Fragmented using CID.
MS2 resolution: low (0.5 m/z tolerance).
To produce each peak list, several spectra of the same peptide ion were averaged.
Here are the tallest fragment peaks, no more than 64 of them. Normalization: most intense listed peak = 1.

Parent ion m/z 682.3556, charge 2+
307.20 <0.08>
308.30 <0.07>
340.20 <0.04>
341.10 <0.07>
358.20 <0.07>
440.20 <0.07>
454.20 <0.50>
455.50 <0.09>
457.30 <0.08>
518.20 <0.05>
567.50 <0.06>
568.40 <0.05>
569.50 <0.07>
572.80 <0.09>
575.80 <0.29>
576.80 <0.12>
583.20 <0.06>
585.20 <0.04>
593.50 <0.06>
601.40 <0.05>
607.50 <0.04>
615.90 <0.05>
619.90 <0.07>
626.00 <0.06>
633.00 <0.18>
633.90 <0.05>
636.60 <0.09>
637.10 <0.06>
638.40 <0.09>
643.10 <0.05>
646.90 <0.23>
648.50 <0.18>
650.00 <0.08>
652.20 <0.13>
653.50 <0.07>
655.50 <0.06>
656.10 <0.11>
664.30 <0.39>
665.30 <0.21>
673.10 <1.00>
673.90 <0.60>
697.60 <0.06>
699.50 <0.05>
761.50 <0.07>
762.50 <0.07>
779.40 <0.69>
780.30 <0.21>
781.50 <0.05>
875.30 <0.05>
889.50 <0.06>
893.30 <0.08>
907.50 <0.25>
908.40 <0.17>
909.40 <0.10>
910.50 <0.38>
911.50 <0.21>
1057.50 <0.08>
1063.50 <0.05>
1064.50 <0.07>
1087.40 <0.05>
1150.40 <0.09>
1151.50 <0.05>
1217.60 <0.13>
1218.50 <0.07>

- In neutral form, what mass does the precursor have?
  M = (m/z − 1.00728) × 2 = 1362.697 Da.

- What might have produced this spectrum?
  VNSGVKPLDFC(cam)K (0.99)

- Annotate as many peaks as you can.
  307.20 -> y2 | 340.20 -> b4-18 | 341.10 -> b4-17 | 358.20 -> b4 | 440.20 -> b5-17 | 454.20 -> y3 | 457.30 -> b5 | 575.80 -> y10^2 | 585.20 -> b6 | 633.00 -> y11^2 | 664.30 -> y5-18 or b7-18 | 673.10 -> p-18^2 | 779.40 -> y6 | 780.30 -> y6 iso1 | 889.50 -> y7-18 | 907.50 -> y7 | 908.40 -> y7 iso1 | 910.50 -> b9 | 911.50 -> b9 iso1 | 1057.50 -> b10 | 1063.50 -> y9 | 1217.60 -> b11 | 1218.50 -> b11 iso1

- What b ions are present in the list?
  b4, b5, b6, b9, b10 and b11.

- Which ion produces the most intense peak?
  m/z 673.10: p-18^2, the whole peptide after loss of water.